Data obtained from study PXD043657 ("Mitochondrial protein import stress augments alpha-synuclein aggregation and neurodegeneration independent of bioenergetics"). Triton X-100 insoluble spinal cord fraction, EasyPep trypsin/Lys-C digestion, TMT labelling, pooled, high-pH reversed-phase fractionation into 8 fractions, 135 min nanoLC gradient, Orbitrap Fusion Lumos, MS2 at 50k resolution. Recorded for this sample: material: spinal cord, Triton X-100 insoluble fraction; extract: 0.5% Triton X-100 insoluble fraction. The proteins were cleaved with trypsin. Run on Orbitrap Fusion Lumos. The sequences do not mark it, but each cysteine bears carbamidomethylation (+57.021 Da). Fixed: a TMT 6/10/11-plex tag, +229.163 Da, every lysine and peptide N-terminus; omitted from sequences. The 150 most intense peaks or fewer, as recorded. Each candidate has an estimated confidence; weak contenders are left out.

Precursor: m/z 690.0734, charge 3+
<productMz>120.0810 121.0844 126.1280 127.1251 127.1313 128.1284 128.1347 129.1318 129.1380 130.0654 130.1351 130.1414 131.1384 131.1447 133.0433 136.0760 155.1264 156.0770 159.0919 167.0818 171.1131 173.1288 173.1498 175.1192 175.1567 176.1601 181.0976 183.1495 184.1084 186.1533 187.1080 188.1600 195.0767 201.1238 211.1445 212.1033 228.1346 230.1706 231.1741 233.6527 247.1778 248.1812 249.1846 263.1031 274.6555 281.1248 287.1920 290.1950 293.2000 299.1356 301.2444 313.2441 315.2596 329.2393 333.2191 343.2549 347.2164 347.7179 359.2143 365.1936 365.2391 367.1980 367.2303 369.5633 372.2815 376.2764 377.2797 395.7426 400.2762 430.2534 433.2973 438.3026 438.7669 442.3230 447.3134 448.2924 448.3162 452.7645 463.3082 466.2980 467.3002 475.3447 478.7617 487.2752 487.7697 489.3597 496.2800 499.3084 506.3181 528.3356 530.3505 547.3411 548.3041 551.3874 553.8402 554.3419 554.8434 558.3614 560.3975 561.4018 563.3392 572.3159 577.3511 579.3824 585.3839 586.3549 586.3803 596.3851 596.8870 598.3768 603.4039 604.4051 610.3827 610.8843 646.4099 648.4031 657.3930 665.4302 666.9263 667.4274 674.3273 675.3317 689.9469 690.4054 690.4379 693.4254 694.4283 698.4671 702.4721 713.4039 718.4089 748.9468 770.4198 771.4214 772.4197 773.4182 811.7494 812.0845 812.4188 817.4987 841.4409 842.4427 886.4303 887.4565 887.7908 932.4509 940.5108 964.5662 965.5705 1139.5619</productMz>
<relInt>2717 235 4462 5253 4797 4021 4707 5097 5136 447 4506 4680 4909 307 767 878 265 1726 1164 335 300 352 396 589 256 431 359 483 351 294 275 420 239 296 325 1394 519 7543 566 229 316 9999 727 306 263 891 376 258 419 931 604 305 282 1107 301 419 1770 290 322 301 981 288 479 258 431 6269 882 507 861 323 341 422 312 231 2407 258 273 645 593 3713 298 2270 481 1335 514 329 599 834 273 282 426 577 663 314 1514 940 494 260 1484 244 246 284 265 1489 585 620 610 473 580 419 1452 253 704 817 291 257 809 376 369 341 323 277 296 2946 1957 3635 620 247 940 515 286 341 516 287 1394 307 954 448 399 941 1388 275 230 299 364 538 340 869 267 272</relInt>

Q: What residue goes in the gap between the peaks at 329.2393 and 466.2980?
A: They sit 137.0587 apart, and that matches histidine (H) (residue mass 137.0589).

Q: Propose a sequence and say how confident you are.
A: VHINPNSLFDVQVK (confident, 99%)

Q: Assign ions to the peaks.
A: 376.2764 y1 +K, 475.3447 y2 +V, 603.4039 y3 +Q, 702.4721 y4 +V, 817.4987 y5 +D, 964.5662 y6 +F, 329.2393 b1 +V, 466.2980 b2 +H, 233.6527 b2^2, 579.3824 b3 +I, 290.1950 b3^2, 693.4254 b4 +N, 347.2164 b4^2, 395.7426 b5^2 +P, 452.7645 b6^2 +N, 496.2800 b7^2 +S, 586.3803 y3-NH3, 448.2924 b2-H2O, 487.2752 b7-H2O^2, 487.7697 b7-NH3^2, 301.2444 a1, 438.3026 a2, 551.3874 a3, 665.4302 a4, 281.1248 internal PNS-H2O, 299.1356 internal PNS, 365.1936 internal HIN, 120.0810 imm(F), 230.1706 cleaved tag, 126.1280 tag reporter, 127.1251 tag reporter, 127.1313 tag reporter, 128.1284 tag reporter, 128.1347 tag reporter, 129.1318 tag reporter, 129.1380 tag reporter, 130.1351 tag reporter, 130.1414 tag reporter, 131.1384 tag reporter, 131.1447 tag reporter, 121.0844 imm(F) M+1, 231.1741 cleaved tag M+1, 347.7179 b4^2 M+1, 377.2797 y1 M+1, 467.3002 b2 M+1, 604.4051 y3 M+1, 694.4283 b4 M+1, 965.5705 y6 M+1

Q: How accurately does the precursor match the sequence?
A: The calculated m/z is 690.0700, so the error is +4.9 ppm.

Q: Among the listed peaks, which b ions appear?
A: b1, b2, b3, b4, b5, b6 and b7.